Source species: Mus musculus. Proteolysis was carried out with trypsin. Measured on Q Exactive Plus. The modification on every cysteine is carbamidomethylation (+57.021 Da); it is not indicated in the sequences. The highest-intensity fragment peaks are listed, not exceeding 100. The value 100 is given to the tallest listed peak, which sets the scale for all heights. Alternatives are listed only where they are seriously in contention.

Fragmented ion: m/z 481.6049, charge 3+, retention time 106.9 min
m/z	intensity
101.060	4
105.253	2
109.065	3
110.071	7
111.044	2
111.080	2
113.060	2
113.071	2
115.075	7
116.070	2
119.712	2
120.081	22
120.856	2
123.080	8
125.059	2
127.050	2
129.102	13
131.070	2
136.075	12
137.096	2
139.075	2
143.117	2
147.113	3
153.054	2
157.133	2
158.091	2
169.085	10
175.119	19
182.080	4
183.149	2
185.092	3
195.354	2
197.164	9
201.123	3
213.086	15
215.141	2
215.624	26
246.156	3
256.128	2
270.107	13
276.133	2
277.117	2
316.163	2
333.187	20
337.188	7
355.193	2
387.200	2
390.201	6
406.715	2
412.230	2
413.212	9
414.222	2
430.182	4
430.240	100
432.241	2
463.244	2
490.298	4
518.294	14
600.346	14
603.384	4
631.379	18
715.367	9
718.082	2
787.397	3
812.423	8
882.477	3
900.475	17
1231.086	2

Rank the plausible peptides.
KFEILPDGLPSAR [99%]

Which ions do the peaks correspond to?
120.081: imm. F
158.091: y1-NH3
175.119: y1
185.092: int. PS
213.086: int. PD
215.624: y4 2+
246.156: y2
256.128: int. PSA
270.107: int. PDG
277.117: int. FE
316.163: y3-NH3
333.187: y3
355.193: int. GLPS
387.200: b3-H2O
390.201: int. FEI
406.715: y8 2+
412.230: y4-H2O
413.212: y4-NH3
430.240: y4
490.298: a4
518.294: b4
600.346: y6
603.384: a5
631.379: b5
715.367: y7
812.423: y8
882.477: b8-H2O
900.475: b8

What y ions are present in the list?
y1, y2, y3, y4, y6, y7 and y8.

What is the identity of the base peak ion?
m/z 430.240 is y4: the last 4 residues (PSAR), charge 1+.

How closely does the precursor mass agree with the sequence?
The calculated m/z is 481.6049, so the error is 0.0 ppm.

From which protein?
FERM domain-containing protein 6 (Frmd6, Q8C0V9), residues 286 to 298.